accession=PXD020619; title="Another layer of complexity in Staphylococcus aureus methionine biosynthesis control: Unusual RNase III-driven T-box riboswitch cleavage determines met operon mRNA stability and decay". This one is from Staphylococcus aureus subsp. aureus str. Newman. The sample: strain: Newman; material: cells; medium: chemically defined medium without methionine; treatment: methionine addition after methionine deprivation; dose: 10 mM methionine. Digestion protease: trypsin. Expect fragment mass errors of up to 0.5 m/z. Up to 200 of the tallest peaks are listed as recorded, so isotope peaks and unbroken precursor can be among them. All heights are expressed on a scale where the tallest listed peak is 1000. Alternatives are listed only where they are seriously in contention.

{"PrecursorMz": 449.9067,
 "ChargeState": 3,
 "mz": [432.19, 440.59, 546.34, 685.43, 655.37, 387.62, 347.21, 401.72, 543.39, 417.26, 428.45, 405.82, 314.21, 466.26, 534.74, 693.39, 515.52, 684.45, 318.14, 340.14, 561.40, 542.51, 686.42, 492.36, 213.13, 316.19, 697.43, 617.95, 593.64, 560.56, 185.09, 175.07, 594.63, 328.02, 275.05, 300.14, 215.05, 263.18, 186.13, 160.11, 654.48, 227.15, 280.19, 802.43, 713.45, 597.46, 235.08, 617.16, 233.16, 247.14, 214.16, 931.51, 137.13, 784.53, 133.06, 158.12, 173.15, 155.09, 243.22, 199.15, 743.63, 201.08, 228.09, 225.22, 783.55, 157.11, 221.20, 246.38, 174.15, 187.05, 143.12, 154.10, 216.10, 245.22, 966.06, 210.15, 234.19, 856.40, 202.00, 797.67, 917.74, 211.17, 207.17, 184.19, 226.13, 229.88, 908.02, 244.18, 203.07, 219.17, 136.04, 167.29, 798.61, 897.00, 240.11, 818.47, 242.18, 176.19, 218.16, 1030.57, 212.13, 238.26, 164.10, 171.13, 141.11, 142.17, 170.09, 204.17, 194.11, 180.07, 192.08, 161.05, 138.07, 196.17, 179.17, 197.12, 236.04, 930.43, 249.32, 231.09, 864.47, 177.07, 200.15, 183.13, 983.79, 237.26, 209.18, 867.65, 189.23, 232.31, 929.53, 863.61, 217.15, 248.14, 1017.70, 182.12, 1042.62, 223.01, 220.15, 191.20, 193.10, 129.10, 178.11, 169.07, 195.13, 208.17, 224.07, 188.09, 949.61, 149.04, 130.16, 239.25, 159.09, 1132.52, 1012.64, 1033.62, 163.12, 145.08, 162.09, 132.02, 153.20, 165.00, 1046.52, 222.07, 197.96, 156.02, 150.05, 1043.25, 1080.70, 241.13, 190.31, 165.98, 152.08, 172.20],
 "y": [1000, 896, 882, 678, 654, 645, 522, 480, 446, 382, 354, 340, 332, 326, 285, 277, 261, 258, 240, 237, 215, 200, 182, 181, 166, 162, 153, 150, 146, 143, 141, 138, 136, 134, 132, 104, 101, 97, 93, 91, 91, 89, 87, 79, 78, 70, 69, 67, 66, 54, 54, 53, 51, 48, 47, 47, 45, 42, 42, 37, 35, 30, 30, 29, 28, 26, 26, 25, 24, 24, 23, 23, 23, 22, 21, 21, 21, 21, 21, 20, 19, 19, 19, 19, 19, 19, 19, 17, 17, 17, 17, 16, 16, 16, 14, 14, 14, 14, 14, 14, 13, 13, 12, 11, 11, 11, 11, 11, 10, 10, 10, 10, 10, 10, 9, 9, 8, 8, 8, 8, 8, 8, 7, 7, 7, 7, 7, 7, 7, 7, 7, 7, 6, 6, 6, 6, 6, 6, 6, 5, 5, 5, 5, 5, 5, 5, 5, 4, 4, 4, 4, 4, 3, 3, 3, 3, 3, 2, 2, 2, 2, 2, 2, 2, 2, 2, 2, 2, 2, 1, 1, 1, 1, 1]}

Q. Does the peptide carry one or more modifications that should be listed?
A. Yes. Modification(s): a heavy SILAC label on R2 and a heavy SILAC label on K10.

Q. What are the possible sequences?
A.
  IR[+10.0083]PDYFEVYK[+8.0142]: 99%

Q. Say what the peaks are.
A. [(137.13, "y1-H2O"), (155.09, "y1"), (263.18, "b2-NH3"), (280.19, "b2"), (300.14, "y2-H2O"), (318.14, "y2"), (328.02, "b5++"), (347.21, "y5++"), (401.72, "b6++"), (417.26, "y3"), (428.45, "y6++"), (466.26, "b7++"), (492.36, "b4"), (534.74, "y8++"), (546.34, "y4"), (597.46, "b9++"), (617.95, "y9++"), (655.37, "b5"), (693.39, "y5"), (802.43, "b6"), (856.40, "y6"), (931.51, "b7")]

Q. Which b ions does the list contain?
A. b2, b4, b5, b6, b7 and b9.